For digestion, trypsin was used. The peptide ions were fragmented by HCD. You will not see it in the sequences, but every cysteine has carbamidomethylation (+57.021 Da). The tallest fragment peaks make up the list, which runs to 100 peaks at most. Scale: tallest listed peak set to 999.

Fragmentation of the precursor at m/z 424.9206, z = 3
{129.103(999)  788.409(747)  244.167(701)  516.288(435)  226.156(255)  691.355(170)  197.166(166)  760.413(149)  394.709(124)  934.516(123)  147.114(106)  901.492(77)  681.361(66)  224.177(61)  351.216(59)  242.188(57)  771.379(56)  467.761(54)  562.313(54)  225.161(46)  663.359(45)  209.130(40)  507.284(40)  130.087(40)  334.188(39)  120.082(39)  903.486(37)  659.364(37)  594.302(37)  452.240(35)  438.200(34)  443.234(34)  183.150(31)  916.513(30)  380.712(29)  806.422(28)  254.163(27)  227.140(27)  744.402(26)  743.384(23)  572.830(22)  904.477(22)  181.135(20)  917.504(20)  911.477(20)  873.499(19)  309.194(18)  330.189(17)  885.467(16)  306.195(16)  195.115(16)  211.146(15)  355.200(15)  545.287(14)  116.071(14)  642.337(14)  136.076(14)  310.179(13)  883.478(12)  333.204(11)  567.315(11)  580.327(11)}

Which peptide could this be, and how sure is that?
#1 KLPPRPGGPEPK, probability 99%

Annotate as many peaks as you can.
129.103: y1-H2O+, 130.087: y1-NH3+, 147.114: y1+, 224.177: b2-H2O+, 225.161: b2-NH3+, 226.156: y2-H2O+, 227.140: y2-NH3+, 242.188: b2+, 244.167: y2+, 351.216: int PPR, 355.200: y3-H2O+, 438.200: int PGGPE, 467.761: y9++, 507.284: y10-H2O++, 516.288: y10++, 562.313: int PPRPGG, 572.830: y11++, 681.361: y7+, 916.513: y9-H2O+, 934.516: y9+

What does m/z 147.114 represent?
m/z 147.114, ion y1+, the last residue (K), charge 1+.

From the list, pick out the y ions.
y1, y2, y7, y9, y10 and y11.